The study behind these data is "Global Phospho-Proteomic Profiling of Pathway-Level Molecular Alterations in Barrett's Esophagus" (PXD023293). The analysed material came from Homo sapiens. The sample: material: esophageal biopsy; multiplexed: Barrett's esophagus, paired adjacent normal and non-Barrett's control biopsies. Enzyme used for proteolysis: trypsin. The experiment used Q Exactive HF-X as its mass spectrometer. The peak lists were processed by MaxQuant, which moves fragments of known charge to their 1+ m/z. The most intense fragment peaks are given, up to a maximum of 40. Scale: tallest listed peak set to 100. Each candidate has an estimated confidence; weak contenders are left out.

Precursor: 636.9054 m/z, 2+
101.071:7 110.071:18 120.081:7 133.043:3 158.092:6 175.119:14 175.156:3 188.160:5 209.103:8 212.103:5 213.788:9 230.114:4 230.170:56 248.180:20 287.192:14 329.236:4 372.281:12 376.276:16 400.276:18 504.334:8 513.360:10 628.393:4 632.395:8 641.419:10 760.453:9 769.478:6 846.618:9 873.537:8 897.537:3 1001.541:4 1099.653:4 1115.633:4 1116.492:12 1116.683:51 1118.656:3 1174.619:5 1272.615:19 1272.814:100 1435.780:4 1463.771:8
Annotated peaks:
101.07 Imm-Q
230.17 cleaved tag
287.19 b1
372.28 a2
376.28 y1
400.28 b2
504.33 y2
513.36 b3
628.39 p-NH3²⁺
632.40 y3
641.42 b4
760.45 y4
769.48 b5
873.54 y5
897.54 b6
Top candidate: (tmt)-GIIQQQK(tmt)
How sure: 99%
Mods: a TMT 6/10/11-plex tag on the N-terminus and a TMT 6/10/11-plex tag on K7; Chemical formula: C51[13C]8H103N13[15N]2O15; Mass error: -0.4 ppm; Cleavages seen: 6 of 6; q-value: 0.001; Species: Homo sapiens; Neutral mass: 1271.796 Da; Order taken from the database: none